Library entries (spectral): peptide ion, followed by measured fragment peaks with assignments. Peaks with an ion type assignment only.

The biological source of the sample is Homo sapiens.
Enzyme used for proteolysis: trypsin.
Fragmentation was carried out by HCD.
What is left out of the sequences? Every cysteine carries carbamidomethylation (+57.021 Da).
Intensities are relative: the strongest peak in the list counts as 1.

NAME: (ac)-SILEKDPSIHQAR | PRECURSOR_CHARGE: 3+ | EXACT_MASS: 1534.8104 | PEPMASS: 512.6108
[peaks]
808.441,1.000 "y7"
404.724,0.869 "y7^2"
215.139,0.541 "a2"
225.123,0.481 "b2-H2O"
486.257,0.384 "LEKD internal"
374.214,0.365 "y3"
710.370,0.352 "b6-H2O"
256.140,0.338 "y4^2"
624.356,0.280 "y5"
243.134,0.201 "b2"
923.470,0.190 "y8"
526.286,0.170 "y9^2"
244.128,0.168 "KD internal"
175.119,0.163 "y1"
185.092,0.161 "PS internal"
647.852,0.159 "y11^2 iso1"
110.072,0.155 "immonium H"
647.348,0.149 "y11^2"
356.201,0.143 "y6^2"
312.682,0.139 "y5^2"
355.161,0.128 "EKD-H2O internal"
338.207,0.125 "b3-H2O"
246.156,0.125 "y2"
373.172,0.120 "EKD internal"
395.720,0.074 "y7-H2O^2"
494.248,0.069 "y4-NH3"
157.097,0.044 "PS-CO internal"
462.240,0.038 "y8^2"
728.387,0.035 "b6"
590.806,0.033 "y10^2"
371.227,0.033 "LEK internal"
791.414,0.031 "y7-NH3"
167.081,0.030 "PS-H2O internal"
396.214,0.028 "y7-NH3^2"
431.899,0.023 "y11^3"
266.125,0.023 "HQ internal"
Confidence: near certain, 99%

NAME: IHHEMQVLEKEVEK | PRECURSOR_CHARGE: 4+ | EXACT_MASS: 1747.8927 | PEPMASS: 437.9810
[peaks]
632.362,1.000 "y5"
129.103,0.532 "y1-H2O"
545.944,0.415 "y13^3"
147.113,0.312 "y1"
761.401,0.242 "y6"
130.087,0.231 "y1-NH3"
388.680,0.216 "b6^2"
110.072,0.192 "immonium H"
258.145,0.185 "y2-H2O"
388.210,0.177 "b3"
504.269,0.153 "y4"
542.801,0.152 "y9-NH3^2"
517.253,0.146 "b4"
486.260,0.138 "y4-H2O"
776.350,0.138 "b6"
500.265,0.125 "y12^3"
542.304,0.125 "y9-H2O^2"
874.495,0.113 "y7"
375.227,0.110 "y3"
276.157,0.094 "y2"
267.109,0.091 "HE internal"
433.727,0.085 "precursor-NH3^4"
749.884,0.082 "y12^2"
275.125,0.082 "HH internal"
251.150,0.081 "b2"
875.422,0.076 "b7"
433.977,0.069 "precursor-NH3^4 iso1"
Confidence: near certain, 99%

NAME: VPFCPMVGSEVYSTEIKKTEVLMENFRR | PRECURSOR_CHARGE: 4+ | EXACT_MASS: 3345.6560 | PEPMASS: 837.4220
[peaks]
948.495,1.000 "y24^3"
1072.562,0.699 "y17^2"
991.030,0.564 "y16^2"
405.159,0.485 "PFC internal"
1258.649,0.407 "y21^2"
136.076,0.392 "immonium Y"
1104.487,0.353 "b10"
120.081,0.350 "immonium F"
504.227,0.328 "b4"
947.512,0.297 "y15^2"
197.128,0.295 "b2"
1122.596,0.273 "y18^2 iso1"
229.100,0.255 "PM internal"
245.128,0.252 "PF internal"
169.133,0.245 "a2"
711.875,0.222 "y11^2"
217.133,0.221 "PF-CO internal"
832.960,0.209 "y13^2 iso1"
775.928,0.206 "y12^2"
732.317,0.200 "b6"
1422.729,0.195 "y11"
1308.188,0.184 "y22^2"
1122.095,0.180 "y18^2"
715.378,0.177 "y17^3"
201.106,0.170 "PM-CO internal"
896.988,0.160 "y14^2"
1001.841,0.159 "y25^3"
344.197,0.155 "b3"
1203.543,0.154 "b11"
832.457,0.150 "y13^2"
308.106,0.148 "FC internal"
328.169,0.137 "PMV internal"
175.119,0.133 "y1"
831.385,0.131 "b7"
102.055,0.122 "immonium E"
476.231,0.113 "a4"
872.451,0.109 "y22^3"
488.199,0.108 "CPMV internal"
389.129,0.105 "CPM internal"
1422.235,0.093 "y24^2"
Confidence: very likely, 95%